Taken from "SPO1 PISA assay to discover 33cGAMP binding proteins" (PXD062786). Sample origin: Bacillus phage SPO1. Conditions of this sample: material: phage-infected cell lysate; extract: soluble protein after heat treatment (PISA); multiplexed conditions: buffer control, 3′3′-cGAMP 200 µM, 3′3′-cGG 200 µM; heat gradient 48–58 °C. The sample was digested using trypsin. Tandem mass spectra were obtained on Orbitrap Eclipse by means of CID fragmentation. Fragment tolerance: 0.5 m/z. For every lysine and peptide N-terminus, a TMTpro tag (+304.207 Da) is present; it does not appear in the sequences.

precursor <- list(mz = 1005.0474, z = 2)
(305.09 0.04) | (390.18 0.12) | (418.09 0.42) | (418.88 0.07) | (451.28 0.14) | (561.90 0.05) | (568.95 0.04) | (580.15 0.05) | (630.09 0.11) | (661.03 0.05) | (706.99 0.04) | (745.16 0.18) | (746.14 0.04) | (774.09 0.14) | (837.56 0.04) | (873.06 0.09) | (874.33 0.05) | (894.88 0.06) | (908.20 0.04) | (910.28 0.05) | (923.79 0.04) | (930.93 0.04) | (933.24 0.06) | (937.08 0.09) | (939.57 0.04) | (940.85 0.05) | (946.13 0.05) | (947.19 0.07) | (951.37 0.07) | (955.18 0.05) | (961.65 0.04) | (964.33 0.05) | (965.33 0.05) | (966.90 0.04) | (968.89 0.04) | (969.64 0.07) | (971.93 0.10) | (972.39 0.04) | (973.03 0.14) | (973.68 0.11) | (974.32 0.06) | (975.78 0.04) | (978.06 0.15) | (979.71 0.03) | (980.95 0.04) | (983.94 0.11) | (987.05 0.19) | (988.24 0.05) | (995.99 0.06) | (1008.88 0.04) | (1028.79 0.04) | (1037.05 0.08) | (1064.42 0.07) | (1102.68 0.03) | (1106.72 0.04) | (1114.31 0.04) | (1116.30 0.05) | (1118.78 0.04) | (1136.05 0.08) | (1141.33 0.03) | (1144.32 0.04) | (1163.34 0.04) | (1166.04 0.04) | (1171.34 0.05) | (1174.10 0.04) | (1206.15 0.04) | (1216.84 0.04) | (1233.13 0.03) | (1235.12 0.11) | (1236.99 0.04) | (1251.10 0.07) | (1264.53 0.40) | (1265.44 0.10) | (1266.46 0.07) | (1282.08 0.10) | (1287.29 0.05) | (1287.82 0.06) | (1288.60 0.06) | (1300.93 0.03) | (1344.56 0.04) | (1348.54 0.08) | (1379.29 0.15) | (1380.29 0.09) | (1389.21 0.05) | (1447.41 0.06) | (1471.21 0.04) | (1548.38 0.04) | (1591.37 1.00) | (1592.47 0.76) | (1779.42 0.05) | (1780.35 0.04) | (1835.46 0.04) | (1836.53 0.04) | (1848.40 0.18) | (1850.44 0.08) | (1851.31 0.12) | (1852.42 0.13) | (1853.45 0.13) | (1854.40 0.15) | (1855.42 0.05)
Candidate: LPDDYEVVIVTAAGSR, secure, 99%
Calculated monoisotopic mass: 2008.0802 Da | Explained intensity: 43% | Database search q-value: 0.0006 | Precursor neutral mass: 2008.080 Da
What each peak is: 390.18 = a1 or y4; 418.09 = b1; 561.90 = y6; 630.09 = b3; 661.03 = y7; 745.16 = b4; 746.14 = b4 13C; 774.09 = y8; 873.06 = y9; 908.20 = b5; 972.39 = y10; 1264.53 = y12; 1265.44 = y12 13C; 1348.54 = b9; 1379.29 = y13; 1380.29 = y13 13C; 1591.37 = y15; 1592.47 = y15 13C